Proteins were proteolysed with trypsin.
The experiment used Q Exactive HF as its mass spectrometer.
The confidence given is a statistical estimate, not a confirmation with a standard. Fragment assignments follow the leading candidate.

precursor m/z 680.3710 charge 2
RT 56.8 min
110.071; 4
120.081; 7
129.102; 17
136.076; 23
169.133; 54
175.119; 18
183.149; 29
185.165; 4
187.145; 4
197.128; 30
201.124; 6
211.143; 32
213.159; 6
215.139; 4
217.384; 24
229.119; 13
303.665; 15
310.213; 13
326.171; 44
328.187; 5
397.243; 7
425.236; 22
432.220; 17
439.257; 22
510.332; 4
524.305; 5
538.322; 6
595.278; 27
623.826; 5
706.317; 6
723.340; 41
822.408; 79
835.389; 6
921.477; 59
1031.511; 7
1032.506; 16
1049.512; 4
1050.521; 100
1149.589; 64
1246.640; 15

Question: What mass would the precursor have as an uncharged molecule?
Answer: 1358.727 Da, found by subtracting 1.00728 from the m/z and multiplying the difference by 2.

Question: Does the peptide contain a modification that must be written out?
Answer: None.

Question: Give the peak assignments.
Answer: 175.119 is y1, 432.220 is y4, 595.278 is y5, 723.340 is y6, 822.408 is y7, 921.477 is y8, 1050.521 is y9, 1149.589 is y10, 1246.640 is y11, 623.826 is y11^2+, 211.143 is b2, 310.213 is b3, 439.257 is b4, 538.322 is b5, 706.317 is y6-NH3, 1032.506 is y9-H2O, 183.149 is a2, 510.332 is a5, 169.133 is internal-PV-CO, 197.128 is internal-PV, 201.124 is internal-VE-CO, 229.119 is internal-VE, 326.171 is internal-PVE, 328.187 is internal-VEV, 425.236 is internal-PVEV, 524.305 is internal-PVEVV, 136.076 is immonium Y

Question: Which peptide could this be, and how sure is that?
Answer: LPVEVVQYGAER
Confidence in the match: fairly high, 90%
Runners-up: none in contention